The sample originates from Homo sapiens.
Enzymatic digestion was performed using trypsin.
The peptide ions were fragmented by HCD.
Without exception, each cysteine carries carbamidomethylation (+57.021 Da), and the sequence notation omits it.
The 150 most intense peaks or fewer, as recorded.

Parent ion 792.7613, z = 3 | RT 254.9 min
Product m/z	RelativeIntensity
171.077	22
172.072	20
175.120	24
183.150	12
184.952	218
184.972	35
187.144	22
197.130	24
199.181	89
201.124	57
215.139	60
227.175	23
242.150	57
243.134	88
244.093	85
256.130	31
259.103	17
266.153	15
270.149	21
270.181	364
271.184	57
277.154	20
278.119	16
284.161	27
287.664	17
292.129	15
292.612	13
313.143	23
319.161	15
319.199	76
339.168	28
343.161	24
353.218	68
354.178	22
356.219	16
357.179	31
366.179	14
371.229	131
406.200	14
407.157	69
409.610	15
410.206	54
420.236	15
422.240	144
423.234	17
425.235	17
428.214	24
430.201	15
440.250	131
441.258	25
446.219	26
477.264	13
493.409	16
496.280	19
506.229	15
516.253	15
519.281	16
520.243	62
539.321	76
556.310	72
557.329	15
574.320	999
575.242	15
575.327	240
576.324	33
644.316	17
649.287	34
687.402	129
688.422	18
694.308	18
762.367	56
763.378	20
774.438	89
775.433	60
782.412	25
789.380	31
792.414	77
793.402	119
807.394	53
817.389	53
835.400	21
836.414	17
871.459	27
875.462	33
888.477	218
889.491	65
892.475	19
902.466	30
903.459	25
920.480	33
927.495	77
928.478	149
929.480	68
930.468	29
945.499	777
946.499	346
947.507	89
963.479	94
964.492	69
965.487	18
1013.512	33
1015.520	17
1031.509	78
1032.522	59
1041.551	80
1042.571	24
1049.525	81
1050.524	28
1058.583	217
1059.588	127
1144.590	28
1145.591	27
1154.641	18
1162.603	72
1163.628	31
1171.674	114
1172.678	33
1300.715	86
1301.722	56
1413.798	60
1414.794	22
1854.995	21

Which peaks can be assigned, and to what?
y(3) +TAK 319.199
y(5) +GT 477.264
y(6) +P 574.320
y(6) 2+ 287.664
y(7) +L 687.402
y(8) +S 774.438
y(9) +N 888.477
y(10) +G 945.499
y(11) +I 1058.583
y(12) +L 1171.674
y(13) +E 1300.715
y(14) +L 1413.798
b(2) +[Carbamyl]-IL 270.181
b(3) +T 371.229
b(5) +SV 557.329
b(8) +DQY 963.479
y(2)-NH3 201.124
y(6)-H2O 556.310
y(9)-NH3 871.459
y(10)-H2O 927.495
y(10)-NH3 928.478
y(11)-NH3 1041.551
y(12)-NH3 1154.641
b(3)-H2O 353.218
b(4)-H2O 440.250
b(5)-H2O 539.321
b(7)-H2O 782.412
int(GN) 172.072
int(LT-CO) 187.144
int(LT-H2O) 197.130
int(LI-CO) 199.181
int(LT) 215.139
int(LI) 227.175
int(LE) 243.134
int(DQ) 244.093
int(PGT) 256.130
int(GNS) 259.103
int(YL) 277.154
int(QY) 292.129
int(VDQ) 343.161
int(LEL) 356.219
int(PGTT) 357.179
int(YLE) 406.200
int(DQY) 407.157
int(PGTTA) 428.214
int(YLEL) 519.281
int(DQYL) 520.243
b(2) isotope 271.184
b(4)-H2O isotope 441.258
y(6) isotope 575.327
y(10)-NH3 isotope 929.480
y(10) isotope 946.499
y(10) 2nd isotope 947.507
y(11) isotope 1059.588
y(12) isotope 1172.678
y(13) isotope 1301.722
y(14) isotope 1414.794

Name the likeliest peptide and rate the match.
[Carbamyl]-ILTSVDQYLELIGNSLPGTTAK
Chance of being right: 99%

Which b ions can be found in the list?
b2, b3, b5 and b8.